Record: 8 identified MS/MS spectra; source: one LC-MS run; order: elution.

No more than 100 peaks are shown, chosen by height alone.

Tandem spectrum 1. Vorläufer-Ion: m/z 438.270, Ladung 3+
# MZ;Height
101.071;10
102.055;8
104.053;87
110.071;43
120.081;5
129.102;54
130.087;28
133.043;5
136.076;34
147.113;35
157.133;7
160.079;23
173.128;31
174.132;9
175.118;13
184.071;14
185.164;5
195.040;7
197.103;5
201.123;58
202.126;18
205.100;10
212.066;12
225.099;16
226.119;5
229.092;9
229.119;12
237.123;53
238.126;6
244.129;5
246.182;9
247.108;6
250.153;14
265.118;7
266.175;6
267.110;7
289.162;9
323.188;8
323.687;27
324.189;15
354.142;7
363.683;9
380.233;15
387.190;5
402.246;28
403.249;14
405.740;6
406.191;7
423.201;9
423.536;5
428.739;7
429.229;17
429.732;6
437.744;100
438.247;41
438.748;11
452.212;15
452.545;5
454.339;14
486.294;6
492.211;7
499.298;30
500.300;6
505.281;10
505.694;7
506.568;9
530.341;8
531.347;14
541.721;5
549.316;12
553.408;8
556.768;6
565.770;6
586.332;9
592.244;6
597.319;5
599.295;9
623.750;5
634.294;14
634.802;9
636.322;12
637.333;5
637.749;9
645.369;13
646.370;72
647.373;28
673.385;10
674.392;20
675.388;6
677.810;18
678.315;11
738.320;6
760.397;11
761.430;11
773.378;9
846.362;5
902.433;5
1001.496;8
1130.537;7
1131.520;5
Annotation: 499.298 (y4), 402.246 (y3), 250.153 (y4^2), 403.249 (y3 M+1), 454.339 (b4), 175.118 (y1), 760.397 (y7), 101.071 (Imm-Q), 586.332 (y5), 553.408 (b5), 500.300 (y4 M+1)
Best match: KIVIVSSSPQVR
Probability: 0.90
Probably co-isolated: MTYSHEVEHMC(cam)VVK (4+, m/z 438.20): 147.113 (y1), 246.182 (y2), 505.281 (y4), 636.322 (y5), 773.378 (y6), 1001.496 (y8), 1130.537 (y9)

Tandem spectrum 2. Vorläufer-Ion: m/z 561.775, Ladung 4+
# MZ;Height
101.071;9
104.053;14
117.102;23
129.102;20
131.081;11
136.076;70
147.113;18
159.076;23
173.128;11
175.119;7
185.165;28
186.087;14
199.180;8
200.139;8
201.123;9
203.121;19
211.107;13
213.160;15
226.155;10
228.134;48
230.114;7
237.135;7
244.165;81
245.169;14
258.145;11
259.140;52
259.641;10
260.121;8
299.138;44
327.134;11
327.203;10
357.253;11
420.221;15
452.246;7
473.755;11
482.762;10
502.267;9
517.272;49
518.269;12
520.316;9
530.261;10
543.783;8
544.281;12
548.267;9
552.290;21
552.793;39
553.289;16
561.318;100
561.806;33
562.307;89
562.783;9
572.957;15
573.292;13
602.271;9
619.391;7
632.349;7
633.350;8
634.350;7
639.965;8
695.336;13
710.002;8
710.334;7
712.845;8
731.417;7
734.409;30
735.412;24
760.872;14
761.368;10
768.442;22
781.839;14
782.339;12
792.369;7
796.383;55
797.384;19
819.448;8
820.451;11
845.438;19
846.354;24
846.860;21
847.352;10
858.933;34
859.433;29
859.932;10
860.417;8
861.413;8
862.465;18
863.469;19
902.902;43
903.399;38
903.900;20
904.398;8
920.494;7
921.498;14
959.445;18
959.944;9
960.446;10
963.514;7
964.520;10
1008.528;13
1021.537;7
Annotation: 259.140 (y5^2), 517.272 (y5), 228.134 (b2), 902.902 (y16^2), 903.399 (y16^2 M+1), 846.354 (y15^2), 846.860 (y15^2 M+1), 903.900 (y16^2 M+2), 959.445 (y17^2), 420.221 (y4), 104.053 (Imm-M), 781.839 (y14^2), 211.107 (b2-NH3), 782.339 (y14^2 M+1), 960.446 (y17^2 M+2), 327.203 (b3), 259.641 (y5^2 M+1), 101.071 (Imm-Q), 602.271 (y16^3), 959.944 (y17^2 M+1), 639.965 (y17^3), 200.139 (a2), 904.398 (y16^2 M+3), 175.119 (y1), 792.369 (y8)
Best match: VQVILEC(cam)TEHKDSGMPGTSR
Probability: 0.90

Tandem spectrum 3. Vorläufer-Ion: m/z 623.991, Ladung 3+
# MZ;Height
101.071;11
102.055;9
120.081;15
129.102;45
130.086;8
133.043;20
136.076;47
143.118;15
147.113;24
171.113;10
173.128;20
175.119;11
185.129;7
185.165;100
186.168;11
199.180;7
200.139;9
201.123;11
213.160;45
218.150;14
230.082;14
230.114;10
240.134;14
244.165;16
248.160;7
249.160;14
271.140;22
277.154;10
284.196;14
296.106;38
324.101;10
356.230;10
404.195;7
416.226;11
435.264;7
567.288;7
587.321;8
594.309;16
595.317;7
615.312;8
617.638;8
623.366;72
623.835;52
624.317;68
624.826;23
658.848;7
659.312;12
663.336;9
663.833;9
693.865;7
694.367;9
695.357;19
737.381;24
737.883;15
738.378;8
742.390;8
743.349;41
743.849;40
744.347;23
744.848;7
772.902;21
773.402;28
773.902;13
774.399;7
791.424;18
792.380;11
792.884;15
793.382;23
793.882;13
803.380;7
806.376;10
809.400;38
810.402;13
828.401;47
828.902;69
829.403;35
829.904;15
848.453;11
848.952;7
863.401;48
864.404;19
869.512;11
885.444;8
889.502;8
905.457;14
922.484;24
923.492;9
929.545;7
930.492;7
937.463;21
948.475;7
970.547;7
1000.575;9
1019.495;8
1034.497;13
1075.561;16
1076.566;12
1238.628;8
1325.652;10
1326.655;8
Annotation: 129.102 (y1-H2O), 809.400 (y8), 147.113 (y1), 922.484 (y9), 695.357 (y7), 594.309 (y6), 120.081 (Imm-F), 240.134 (b2-H2O), 905.457 (y9-NH3), 810.402 (y8 M+1), 101.071 (Imm-Q), 792.380 (y8-NH3), 102.055 (a1), 923.492 (y9 M+1), 130.086 (y1-NH3), 587.321 (b5-H2O), 595.317 (y6 M+1), 248.160 (y2), 948.475 (b8), 567.288 (y11-H2O^2)
Best match: EKSFLNTQLNTSTTGTK
Probability: 0.99
Probably co-isolated: VIAVC(cam)SYGETKEEALAK (3+, m/z 623.32): 213.160 (b2), 218.150 (y2), 284.196 (b3), 889.502 (y8), 1075.561 (y10), 1238.628 (y11), 1325.652 (y12)

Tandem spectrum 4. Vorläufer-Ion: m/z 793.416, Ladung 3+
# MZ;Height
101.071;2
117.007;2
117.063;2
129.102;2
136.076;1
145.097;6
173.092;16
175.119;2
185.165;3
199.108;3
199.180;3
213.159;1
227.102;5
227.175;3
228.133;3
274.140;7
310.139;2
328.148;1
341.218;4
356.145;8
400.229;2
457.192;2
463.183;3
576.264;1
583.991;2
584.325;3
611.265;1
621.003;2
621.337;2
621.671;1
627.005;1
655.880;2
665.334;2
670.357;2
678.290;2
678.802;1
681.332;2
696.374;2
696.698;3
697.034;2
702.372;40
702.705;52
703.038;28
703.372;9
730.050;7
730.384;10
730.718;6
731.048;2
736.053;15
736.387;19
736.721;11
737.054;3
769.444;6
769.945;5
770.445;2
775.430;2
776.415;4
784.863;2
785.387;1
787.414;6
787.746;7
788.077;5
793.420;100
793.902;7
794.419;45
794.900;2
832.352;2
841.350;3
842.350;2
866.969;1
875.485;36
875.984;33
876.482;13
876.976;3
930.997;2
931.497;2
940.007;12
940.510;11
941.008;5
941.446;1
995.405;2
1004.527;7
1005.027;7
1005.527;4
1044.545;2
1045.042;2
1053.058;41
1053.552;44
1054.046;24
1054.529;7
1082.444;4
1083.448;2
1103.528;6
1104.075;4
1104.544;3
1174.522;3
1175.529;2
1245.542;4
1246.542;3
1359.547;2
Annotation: 793.420 (prec^3), 702.705 (y19^3 M+1), 1053.552 (y19^2 M+1), 1053.058 (y19^2), 702.372 (y19^3), 875.485 (y16^2), 875.984 (y16^2 M+1), 703.038 (y19^3 M+2), 1054.046 (y19^2 M+2), 736.387 (y20^3 M+1), 173.092 (b2), 736.053 (y20^3), 876.482 (y16^2 M+2), 940.007 (y17^2), 736.721 (y20^3 M+2), 940.510 (y17^2 M+1), 703.372 (y19^3 M+3), 356.145 (int PEE), 1004.527 (y18^2), 787.746 (prec-H2O^3 M+1), 1005.027 (y18^2 M+1), 274.140 (b3), 787.414 (prec-H2O^3), 145.097 (a2), 769.444 (y14^2), 227.102 (int PE), 941.008 (y17^2 M+2), 769.945 (y14^2 M+1), 788.077 (prec-H2O^3 M+2), 1005.527 (y18^2 M+2), 199.108 (int TP), 737.054 (y20^3 M+3), 841.350 (b8), 876.976 (y16^2 M+3), 185.165 (int VI-CO), 228.133 (int QV), 101.071 (Imm-Q), 457.192 (int TPEE), 400.229 (y4), 175.119 (y1), 770.445 (y14^2 M+2), 1044.545 (y19-NH3^2), 931.497 (y17-H2O^2 M+1), 1045.042 (y19-NH3^2 M+1), 310.139 (int TPE-H2O), 655.880 (y12^2), 842.350 (b8 M+1), 930.997 (y17-H2O^2), 328.148 (int TPE), 866.969 (y16-NH3^2), 611.265 (b6-H2O), 213.159 (int VI)
Best match: TATPEEPDQVVIKGVREEGPAR
Probability: 0.99

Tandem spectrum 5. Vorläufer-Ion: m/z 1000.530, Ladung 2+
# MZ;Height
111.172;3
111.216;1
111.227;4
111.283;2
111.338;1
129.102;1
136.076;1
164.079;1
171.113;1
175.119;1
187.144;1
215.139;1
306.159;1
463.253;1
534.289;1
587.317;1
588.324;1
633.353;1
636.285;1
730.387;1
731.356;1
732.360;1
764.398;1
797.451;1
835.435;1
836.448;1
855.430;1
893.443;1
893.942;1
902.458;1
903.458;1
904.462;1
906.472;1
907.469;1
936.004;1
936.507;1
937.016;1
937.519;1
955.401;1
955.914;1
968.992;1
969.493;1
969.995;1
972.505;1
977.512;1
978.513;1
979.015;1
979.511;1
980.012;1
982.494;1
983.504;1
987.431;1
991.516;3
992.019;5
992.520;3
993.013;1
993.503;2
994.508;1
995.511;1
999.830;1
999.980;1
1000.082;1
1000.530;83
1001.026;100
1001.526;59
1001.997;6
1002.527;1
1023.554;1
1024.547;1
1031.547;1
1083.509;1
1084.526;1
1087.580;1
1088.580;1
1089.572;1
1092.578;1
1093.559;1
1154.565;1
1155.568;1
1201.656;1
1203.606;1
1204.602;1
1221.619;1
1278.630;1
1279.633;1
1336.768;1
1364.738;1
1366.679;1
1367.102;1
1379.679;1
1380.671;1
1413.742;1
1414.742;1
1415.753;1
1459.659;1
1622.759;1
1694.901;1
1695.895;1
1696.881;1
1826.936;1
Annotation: 1001.026 (prec^2 M+1), 1000.530 (prec^2), 1001.526 (prec^2 M+2), 992.019 (prec-NH3^2), 991.516 (prec-H2O^2), 992.520 (prec-NH3^2 M+1), 1413.742 (y12), 306.159 (y2), 175.119 (y1), 1414.742 (y12 M+1), 936.507 (y16^2 M+1), 587.317 (b5), 993.013 (prec-NH3^2 M+2), 936.004 (y16^2), 1203.606 (y10), 1694.901 (b15), 1695.895 (b15 M+1), 977.512 (y8), 1415.753 (y12 M+2), 1023.554 (b9), 215.139 (a2), 937.016 (y16^2 M+2), 1204.602 (y10 M+1), 588.324 (b5 M+1), 1336.768 (b12), 797.451 (b7), 937.519 (y16^2 M+3)
Best match: ELTSRPLPEITVTQEMR
Probability: 0.99

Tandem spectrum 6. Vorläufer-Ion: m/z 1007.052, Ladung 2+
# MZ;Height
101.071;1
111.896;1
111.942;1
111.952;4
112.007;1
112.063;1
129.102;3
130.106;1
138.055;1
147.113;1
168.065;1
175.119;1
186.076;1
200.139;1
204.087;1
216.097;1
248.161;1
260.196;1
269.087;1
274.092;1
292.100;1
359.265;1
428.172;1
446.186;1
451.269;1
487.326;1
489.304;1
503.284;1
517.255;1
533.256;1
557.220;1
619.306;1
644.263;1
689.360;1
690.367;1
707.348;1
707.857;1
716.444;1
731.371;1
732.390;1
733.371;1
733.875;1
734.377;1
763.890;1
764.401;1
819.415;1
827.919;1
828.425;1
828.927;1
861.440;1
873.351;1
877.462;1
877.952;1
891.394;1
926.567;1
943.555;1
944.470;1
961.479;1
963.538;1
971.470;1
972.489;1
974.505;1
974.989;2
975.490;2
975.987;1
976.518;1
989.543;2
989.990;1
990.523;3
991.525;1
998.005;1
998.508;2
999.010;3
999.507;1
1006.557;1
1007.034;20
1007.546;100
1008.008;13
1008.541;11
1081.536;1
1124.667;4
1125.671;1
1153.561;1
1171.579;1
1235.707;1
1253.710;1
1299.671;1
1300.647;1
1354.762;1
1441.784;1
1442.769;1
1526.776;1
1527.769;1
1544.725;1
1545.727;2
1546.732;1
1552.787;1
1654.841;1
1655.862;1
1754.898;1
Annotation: 1124.667 (y10-NH3), 129.102 (y1-H2O), 828.425 (b16^2 M+1), 877.462 (b17^2), 1125.671 (y10-NH3 M+1), 147.113 (y1), 763.890 (b15^2), 260.196 (y2), 1526.776 (b15), 827.919 (b16^2), 1527.769 (b15 M+1), 707.348 (b14^2), 101.071 (Imm-Q), 359.265 (y3), 130.106 (y1-H2O M+1), 487.326 (y4), 828.927 (b16^2 M+2), 1171.579 (b12), 971.470 (b10), 1654.841 (b16), 819.415 (b16-NH3^2)
Best match: MGGQLGGDRVTVQNLQVLK
Probability: 0.90

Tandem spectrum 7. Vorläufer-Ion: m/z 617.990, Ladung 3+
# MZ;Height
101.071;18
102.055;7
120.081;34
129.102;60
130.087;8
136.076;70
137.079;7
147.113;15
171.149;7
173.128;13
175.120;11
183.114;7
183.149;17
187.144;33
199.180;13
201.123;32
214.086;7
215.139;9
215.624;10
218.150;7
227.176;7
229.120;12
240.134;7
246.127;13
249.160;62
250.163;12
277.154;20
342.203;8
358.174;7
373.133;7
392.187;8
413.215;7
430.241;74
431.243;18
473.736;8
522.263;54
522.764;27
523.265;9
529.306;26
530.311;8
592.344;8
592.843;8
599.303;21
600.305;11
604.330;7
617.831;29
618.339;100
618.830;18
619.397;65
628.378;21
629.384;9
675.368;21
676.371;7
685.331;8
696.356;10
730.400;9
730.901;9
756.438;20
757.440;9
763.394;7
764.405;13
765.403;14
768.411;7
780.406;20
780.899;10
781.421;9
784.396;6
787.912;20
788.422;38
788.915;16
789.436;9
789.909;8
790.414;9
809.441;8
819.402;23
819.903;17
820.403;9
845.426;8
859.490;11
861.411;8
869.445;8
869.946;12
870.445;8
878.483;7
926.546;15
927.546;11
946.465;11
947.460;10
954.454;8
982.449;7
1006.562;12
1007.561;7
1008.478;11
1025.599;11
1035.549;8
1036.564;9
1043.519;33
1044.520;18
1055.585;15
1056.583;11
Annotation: 522.263 (y10^2), 1043.519 (y10), 522.764 (y10^2 M+1), 599.303 (b5), 780.406 (b14-NH3^2), 1044.520 (y10 M+1), 101.071 (Imm-Q), 199.180 (a2), 600.305 (b5 M+1), 946.465 (y9), 696.356 (b6), 947.460 (y9 M+1), 523.265 (y10^2 M+2), 473.736 (y9^2), 342.203 (b3), 809.441 (b7), 102.055 (Imm-E), 227.176 (b2)
Best match: LLDEQPIPPMTNVKGEA
Probability: 0.90
Probably co-isolated: LYDFEKEGIQVVPSAR (3+, m/z 617.66): 175.120 (y1), 277.154 (b2), 430.241 (y4), 529.306 (y5), 628.378 (y6), 756.438 (y7), 926.546 (y9), 982.449 (b8), 1055.585 (y10)

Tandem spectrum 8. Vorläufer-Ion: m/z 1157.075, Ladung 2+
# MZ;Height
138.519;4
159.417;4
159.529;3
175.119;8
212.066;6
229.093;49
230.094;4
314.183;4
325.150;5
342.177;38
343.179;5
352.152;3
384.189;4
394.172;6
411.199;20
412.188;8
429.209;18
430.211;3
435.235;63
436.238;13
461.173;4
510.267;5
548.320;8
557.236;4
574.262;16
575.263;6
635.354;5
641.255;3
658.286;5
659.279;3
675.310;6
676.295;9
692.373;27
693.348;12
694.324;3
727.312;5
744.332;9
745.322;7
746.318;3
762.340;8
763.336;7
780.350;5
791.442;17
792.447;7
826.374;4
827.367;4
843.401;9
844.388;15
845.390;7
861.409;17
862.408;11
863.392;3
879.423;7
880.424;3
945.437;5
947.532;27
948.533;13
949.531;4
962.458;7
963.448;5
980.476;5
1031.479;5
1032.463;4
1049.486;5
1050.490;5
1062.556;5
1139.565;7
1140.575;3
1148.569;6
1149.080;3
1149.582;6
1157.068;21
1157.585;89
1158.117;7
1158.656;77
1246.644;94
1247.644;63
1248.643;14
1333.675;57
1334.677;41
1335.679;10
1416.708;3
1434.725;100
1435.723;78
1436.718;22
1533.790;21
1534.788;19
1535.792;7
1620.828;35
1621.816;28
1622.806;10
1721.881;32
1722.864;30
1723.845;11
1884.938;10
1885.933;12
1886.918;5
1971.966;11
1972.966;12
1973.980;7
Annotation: 1434.725 (y14), 1246.644 (y12), 1435.723 (y14 M+1), 1247.644 (y12 M+1), 435.235 (y3), 1333.675 (y13), 229.093 (b2), 1334.677 (y13 M+1), 342.177 (b3), 1620.828 (y16), 1721.881 (y17), 692.373 (y6), 947.532 (y9), 1436.718 (y14 M+2), 1533.790 (y15), 1157.068 (prec^2), 411.199 (b4-H2O), 1534.788 (y15 M+1), 429.209 (b4), 791.442 (y7), 861.409 (b8-H2O), 574.262 (b5-H2O), 1248.643 (y12 M+2), 436.238 (y3 M+1), 948.533 (y9 M+1), 1885.933 (y18 M+1), 1972.966 (y19 M+1), 862.408 (b8-H2O M+1), 1971.966 (y19), 1884.938 (y18), 1335.679 (y13 M+2), 676.295 (b6-NH3), 762.340 (b7-H2O), 175.119 (y1), 548.320 (y4), 879.423 (b8), 962.458 (b9-H2O), 792.447 (y7 M+1), 1535.792 (y15 M+2), 1973.980 (y19 M+2), 675.310 (b6-H2O), 575.263 (b5-H2O M+1), 1148.569 (prec-NH3^2), 212.066 (b2-NH3), 1149.582 (prec-NH3^2 M+2), 1050.490 (b10-H2O M+1), 325.150 (b3-NH3), 1049.486 (b10-H2O), 343.179 (b3 M+1), 1062.556 (y10), 780.350 (b7), 980.476 (b9), 635.354 (y5), 963.448 (b9-NH3), 949.531 (y9 M+2), 314.183 (a3), 230.094 (b2 M+1), 430.211 (b4 M+1), 880.424 (b8 M+1), 1416.708 (y14-H2O), 1149.080 (prec-NH3^2 M+1), 352.152 (int SYT)
Best match: NNLSYTSVTSPSDGVVGSIPYR
Probability: 0.99

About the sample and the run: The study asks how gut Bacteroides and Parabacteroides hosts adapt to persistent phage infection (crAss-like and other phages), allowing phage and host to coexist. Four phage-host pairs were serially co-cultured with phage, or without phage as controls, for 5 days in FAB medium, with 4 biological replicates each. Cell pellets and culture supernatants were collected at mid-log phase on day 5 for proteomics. The proteins were cleaved with trypsin. Fragment spectra were generated by HCD and measured on Orbitrap Exploris 480.